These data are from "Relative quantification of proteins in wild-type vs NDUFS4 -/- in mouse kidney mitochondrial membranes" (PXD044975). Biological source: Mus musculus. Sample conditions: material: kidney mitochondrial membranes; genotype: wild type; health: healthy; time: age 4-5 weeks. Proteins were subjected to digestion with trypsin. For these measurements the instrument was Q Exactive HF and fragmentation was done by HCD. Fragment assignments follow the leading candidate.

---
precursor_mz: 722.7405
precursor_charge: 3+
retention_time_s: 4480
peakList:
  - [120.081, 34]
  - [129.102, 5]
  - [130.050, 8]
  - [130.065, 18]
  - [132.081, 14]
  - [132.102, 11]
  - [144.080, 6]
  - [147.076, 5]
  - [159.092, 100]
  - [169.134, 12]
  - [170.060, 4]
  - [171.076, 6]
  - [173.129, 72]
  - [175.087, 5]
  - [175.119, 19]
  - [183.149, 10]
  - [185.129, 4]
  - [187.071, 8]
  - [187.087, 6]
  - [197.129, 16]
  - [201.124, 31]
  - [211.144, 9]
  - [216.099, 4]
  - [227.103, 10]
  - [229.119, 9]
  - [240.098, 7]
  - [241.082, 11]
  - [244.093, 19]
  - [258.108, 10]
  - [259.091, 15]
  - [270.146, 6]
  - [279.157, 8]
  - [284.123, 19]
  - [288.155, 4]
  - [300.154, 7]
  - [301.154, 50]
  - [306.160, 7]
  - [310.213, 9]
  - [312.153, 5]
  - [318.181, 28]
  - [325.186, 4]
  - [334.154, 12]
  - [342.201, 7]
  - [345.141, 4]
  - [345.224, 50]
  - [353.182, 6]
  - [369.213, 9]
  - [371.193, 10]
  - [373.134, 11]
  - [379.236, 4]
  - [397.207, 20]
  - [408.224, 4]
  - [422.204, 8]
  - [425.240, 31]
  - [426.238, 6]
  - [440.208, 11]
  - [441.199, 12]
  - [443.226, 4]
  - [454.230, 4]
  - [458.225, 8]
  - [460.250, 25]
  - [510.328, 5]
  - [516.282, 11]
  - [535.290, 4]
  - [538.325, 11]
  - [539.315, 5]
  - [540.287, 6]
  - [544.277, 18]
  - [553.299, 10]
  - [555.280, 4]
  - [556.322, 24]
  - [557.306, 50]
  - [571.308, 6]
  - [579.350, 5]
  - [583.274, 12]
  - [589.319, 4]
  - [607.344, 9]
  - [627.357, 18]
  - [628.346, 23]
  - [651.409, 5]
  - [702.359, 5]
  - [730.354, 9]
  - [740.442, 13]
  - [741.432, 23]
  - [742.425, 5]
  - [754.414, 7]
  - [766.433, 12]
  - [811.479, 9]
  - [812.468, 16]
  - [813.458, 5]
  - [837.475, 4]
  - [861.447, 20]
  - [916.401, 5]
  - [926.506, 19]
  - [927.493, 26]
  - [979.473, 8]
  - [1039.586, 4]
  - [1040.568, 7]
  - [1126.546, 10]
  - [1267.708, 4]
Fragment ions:
mz,ion
173.129,a(2)
175.119,y(1)
201.124,b(2)
270.146,b(3)-H2O
279.157,y(5) 2+
284.123,int APN[+0.9840]
288.155,b(3)
300.154,int IDA
306.160,y(6)-NH3 2+
310.213,int LPV
342.201,int LDL
345.224,y(3)
371.193,b(4)-H2O
397.207,int IAPN[+0.9840]
425.240,int PVLD
443.226,y(4)-NH3
458.225,b(5)-H2O
460.250,y(4)
538.325,int PVLDL
540.287,y(5)-NH3
557.306,y(5)
571.308,b(6)-H2O
589.319,b(6)
628.346,y(6)
651.409,int PVLDLI
741.432,y(7)
812.468,y(8)
837.475,y(16)-NH3 2+
927.493,y(9)
1040.568,y(10)
Possible peptides:
- SISTSLPVLDLIDAIAPN[+0.9840]AVR (confidence 0.98)
Chemical formula: C96H164N24O32
Calculated mass: 2165.1943 Da
Bonds covered: 12 of 20
Source protein: Plastin-1 (Pls1, Q3V0K9)
Residues: 547-567
Species: Mus musculus